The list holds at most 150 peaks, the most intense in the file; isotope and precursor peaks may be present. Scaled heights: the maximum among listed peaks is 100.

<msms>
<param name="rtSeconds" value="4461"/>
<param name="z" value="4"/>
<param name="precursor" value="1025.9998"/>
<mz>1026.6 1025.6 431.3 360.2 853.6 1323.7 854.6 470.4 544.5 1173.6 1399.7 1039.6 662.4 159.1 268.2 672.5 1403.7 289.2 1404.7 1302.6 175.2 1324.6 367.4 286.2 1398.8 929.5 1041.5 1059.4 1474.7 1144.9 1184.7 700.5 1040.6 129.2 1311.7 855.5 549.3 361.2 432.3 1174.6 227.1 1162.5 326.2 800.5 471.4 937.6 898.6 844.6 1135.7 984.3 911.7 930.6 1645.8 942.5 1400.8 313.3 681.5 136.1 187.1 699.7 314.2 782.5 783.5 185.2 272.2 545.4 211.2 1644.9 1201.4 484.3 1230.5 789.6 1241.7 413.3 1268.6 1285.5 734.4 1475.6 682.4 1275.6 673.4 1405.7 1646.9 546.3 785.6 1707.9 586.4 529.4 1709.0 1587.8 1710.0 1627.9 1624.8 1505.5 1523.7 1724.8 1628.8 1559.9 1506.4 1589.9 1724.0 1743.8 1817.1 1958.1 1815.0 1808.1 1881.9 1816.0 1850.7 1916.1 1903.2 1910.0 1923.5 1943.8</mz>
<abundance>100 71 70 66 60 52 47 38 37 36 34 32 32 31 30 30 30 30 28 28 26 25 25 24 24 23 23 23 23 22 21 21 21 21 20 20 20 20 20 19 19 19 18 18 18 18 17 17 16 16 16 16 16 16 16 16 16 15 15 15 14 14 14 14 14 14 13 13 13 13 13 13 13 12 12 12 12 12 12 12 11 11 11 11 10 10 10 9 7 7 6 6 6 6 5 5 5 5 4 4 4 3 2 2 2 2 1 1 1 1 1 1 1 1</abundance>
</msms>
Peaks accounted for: 175.2 [y1] | 289.2 [y2] | 360.2 [y3] | 431.3 [y4] | 544.5 [y5] | 672.5 [y6] | 800.5 [y7] | 929.5 [y8] | 1173.6 [y10] | 1302.6 [y11] | 1403.7 [y12] | 1474.7 [y13] | 1587.8 [y14] | 1644.9 [y15] | 1743.8 [y16] | 1815.0 [y17] | 470.4 [b4] | 681.5 [b6] | 782.5 [b7] | 853.6 [b8] | 1039.6 [b9] | 1311.7 [b12] | 1398.8 [b13] | 1724.0 [b16] | 1881.9 [b18] | 413.3 [y4-H2O] | 1041.5 [y9-NH3] | 1627.9 [y15-NH3] | 1808.1 [y36-NH3++] | 129.2 [a1] | 136.1 [immonium Y] | 159.1 [immonium W] | 361.2 [y3 13C] | 432.3 [y4 13C] | 545.4 [y5 13C] | 673.4 [y6 13C] | 930.6 [y8 13C] | 1174.6 [y10 13C] | 1404.7 [y12 13C] | 1475.6 [y13 13C] | 1628.8 [y15-NH3 13C] | 1645.8 [y15 13C] | 1724.8 [b16 13C] | 1816.0 [y17 13C]
Candidate peptides:
#1 RLSLPNTAWGSQSPEVASYGGGAAVGLATEDEEQQLAANR, 99%
PTMs: none
Monoisotopic mass: 4099.9835 Da
Precursor error: -3.3 ppm
Intensity explained: 44%
Cleavages seen: 25 of 39
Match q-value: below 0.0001
From protein: Protein MTSS 2 (Mtss2, Q6P9S0)
Neutral mass: 4099.970 Da

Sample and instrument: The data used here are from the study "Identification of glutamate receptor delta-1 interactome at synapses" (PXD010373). This one is from Mus musculus. Sample conditions: strain: Swiss; material: brain synaptic membrane fraction; time: postnatal day 15; extract: immunoprecipitation, on-bead tryptic digest. Proteins were proteolysed with trypsin. Acquisition: HCD on Orbitrap Fusion Lumos. Expect fragment mass errors of up to 0.5 m/z.